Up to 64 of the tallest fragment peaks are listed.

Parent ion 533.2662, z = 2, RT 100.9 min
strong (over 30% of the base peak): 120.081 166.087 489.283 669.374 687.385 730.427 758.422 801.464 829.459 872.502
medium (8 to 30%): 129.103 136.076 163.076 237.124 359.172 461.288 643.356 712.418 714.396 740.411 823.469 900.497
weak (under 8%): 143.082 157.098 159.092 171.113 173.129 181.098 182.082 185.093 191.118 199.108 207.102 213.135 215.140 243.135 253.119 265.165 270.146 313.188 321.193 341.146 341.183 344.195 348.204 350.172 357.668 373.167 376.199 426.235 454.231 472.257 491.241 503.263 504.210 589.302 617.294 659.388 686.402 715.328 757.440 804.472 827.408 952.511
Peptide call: LGPEYGVPSF (55%); anything else (45%)
Measured neutral mass: 1064.518 Da
Explained peaks:
- y1, 166.087
- imm F, 120.081
- imm Y, 136.076
- a6, 589.302
- y3, 350.172
- b6, 617.294
- y2, 253.119
- b2, 171.113

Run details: Biological source: Homo sapiens. Recorded for this sample: material: lung tumor tissue; clinical group: non-small cell lung carcinoma; extract: MHC class I immunoprecipitation (W6/32), eluted peptides. The peptides under study were measured in the absence of a protease digestion step. The instrument used was orbitrap.